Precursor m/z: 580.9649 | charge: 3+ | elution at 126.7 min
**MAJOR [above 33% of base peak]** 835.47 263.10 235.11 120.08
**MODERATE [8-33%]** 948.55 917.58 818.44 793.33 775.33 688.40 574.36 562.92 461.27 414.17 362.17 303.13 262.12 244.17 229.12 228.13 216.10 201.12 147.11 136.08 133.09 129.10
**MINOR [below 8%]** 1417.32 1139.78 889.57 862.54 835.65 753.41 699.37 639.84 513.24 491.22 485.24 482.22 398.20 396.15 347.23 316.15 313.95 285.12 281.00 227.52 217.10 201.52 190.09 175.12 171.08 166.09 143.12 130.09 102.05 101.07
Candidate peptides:
1. DFVESNTIFNLNTVK	99%
Elemental formula: C78H121N19O26 | Theoretical neutral mass: 1739.8730 Da | Intensity explained: 73% | Backbone bonds with an ion: 10 of 14 | Protein match: Cytochrome c oxidase subunit 1 (COX1, P00401) | Termini: one end was not made by the enzyme
Annotation:
immonium E	102.05
immonium F	120.08
y1-H2O	129.10
y1-NH3	130.09
y1	147.11
TV internal	201.12
NT internal	216.10
NL internal	228.13
VE internal	229.12
a2	235.11
FN internal	262.12
b2	263.10
SNT-H2O internal	285.12
SNT internal	303.13
VES internal	316.15
y3	347.23
b3	362.17
y4	461.27
b4	491.22
y5	574.36
y6	688.40
b7-H2O	775.33
b7	793.33
y7-NH3	818.44
y7	835.47
y8	948.55

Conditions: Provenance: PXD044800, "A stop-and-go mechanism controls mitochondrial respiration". Taxonomy: Saccharomyces cerevisiae. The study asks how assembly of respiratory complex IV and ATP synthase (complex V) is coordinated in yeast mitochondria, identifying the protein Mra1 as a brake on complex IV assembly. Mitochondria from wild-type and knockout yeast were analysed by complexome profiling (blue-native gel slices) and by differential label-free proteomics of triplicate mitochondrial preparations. Sample conditions: material: mitochondria. Protease for the digest: trypsin. The data come from Orbitrap Exploris 480.